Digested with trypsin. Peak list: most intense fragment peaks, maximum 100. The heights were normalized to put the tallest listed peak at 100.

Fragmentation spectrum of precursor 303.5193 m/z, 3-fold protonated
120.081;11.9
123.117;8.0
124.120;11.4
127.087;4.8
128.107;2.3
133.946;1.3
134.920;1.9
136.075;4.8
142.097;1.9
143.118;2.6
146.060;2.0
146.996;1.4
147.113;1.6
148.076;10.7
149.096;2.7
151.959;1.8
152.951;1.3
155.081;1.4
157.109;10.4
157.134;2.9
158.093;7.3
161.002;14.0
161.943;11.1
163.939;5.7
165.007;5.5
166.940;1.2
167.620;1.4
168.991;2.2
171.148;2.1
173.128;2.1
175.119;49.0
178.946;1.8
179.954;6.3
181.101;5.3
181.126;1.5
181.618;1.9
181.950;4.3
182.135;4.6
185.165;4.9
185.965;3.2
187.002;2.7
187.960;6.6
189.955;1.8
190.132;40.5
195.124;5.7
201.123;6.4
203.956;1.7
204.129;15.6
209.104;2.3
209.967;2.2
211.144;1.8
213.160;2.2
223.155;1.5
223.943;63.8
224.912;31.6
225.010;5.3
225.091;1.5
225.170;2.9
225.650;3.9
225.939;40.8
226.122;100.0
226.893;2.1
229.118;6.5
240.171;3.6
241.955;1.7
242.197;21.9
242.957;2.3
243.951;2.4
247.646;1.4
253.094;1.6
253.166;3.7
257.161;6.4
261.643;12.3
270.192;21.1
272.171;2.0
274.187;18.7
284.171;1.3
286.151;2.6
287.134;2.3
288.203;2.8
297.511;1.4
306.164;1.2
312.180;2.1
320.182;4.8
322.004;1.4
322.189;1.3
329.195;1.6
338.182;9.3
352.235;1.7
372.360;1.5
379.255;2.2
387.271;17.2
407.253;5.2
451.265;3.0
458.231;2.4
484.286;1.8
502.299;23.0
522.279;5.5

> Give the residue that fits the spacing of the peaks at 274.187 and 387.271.
Difference 113.084, in line with leucine or isoleucine (L/I) (residue mass 113.084).

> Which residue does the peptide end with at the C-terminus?
R = arginine.

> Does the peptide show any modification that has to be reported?
No.

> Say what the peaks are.
175.119 y1 +R, 274.187 y2 +V, 387.271 y3 +L, 502.299 y4 +D, 320.182 y5++ +H, 270.192 b2 +RL, 407.253 b3 +H, 204.129 b3++, 522.279 b4 +D, 261.643 b4++, 157.109 y1-H2O, 158.093 y1-NH3, 257.161 y2-NH3, 484.286 y4-H2O, 253.166 b2-NH3, 127.087 b2-NH3++, 195.124 b3-H2O++, 242.197 a2, 379.255 a3

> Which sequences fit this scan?
RLHDLVR (99%)

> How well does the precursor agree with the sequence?
m/z calculated: 303.5190. Resulting error: +1.0 ppm.